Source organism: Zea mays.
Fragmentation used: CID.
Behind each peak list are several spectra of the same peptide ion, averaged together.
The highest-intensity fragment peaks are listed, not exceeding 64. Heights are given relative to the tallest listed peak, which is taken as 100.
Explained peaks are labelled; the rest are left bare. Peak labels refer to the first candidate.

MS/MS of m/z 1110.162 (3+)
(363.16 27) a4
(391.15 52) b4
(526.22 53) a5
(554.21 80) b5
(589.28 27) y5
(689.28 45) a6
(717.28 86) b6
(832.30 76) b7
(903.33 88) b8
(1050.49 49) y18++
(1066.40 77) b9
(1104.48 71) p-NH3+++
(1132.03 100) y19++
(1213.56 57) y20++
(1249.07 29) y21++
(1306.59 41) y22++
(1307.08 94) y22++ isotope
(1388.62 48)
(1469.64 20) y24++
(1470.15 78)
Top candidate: GEGFYYDAYYNDQTLNEEHFGIIENQAK [90%]
Formula: C150H206N36O51
Cleavages seen: 8 of 27
Stretches of unproven order: G1-F4, N11-I23, E24-K28